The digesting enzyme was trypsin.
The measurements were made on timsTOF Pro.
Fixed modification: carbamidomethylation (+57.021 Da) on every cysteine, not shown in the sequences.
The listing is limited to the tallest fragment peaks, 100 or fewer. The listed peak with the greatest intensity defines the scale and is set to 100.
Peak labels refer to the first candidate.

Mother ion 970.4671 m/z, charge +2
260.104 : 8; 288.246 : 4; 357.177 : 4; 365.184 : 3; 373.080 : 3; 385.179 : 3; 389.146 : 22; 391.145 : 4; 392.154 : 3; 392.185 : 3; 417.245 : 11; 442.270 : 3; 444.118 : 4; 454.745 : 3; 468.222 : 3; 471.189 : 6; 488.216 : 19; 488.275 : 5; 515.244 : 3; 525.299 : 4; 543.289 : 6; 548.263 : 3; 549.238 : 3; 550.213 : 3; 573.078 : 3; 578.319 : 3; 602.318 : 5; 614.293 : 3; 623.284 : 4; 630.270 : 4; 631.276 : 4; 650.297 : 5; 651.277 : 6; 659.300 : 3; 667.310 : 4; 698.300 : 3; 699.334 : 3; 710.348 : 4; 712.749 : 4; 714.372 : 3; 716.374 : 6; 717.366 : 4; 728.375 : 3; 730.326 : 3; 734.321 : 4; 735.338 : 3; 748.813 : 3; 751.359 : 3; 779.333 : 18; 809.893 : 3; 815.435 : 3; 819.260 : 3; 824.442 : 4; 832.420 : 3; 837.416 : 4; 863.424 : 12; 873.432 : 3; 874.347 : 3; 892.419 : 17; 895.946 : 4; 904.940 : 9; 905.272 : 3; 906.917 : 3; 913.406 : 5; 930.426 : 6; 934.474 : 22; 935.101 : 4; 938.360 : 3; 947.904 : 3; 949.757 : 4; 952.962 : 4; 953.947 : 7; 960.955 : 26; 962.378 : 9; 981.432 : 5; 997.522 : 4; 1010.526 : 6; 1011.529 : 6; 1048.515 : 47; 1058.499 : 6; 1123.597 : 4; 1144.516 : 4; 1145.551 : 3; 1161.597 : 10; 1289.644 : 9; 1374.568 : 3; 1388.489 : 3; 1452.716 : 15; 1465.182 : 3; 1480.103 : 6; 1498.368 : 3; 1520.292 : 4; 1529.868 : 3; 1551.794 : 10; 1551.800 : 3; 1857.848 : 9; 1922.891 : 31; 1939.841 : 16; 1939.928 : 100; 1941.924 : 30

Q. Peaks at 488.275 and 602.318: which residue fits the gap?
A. The spacing of 114.043 matches asparagine (N), whose residue mass is 114.043.

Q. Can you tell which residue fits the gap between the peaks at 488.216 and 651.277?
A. The gap equals 163.061 and corresponds to tyrosine (Y), which has a residue mass of 163.063.

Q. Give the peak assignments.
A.
260.104 → b2
357.177 → int QEV
389.146 → b3
417.245 → y3
471.189 → b4-NH3
488.216 → b4
488.275 → y4
602.318 → y5
623.284 → a5
651.277 → b5
699.334 → y6-NH3
716.374 → y6
779.333 → b6
832.420 → y14-NH3²⁺
863.424 → y7
892.419 → b7
895.946 → y15-H2O²⁺
904.940 → y15²⁺
934.474 → y8
1048.515 → y9
1161.597 → y10
1289.644 → y11
1452.716 → y12
1551.794 → y13
1939.928 → p

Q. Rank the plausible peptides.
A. MQEVYQLNAFNNAEIR
Probability correct: 99%

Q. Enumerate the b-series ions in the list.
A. b2, b3, b4, b5, b6 and b7.

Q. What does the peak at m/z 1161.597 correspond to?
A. That peak, m/z 1161.597, is y10: the last 10 residues (LNAFNNAEIR), charge 1+.

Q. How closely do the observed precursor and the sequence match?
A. The m/z calculates to 970.4702, so the error is -3.2 ppm.

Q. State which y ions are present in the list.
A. y3, y4, y5, y6, y7, y8, y9, y10, y11, y12, y13 and y15.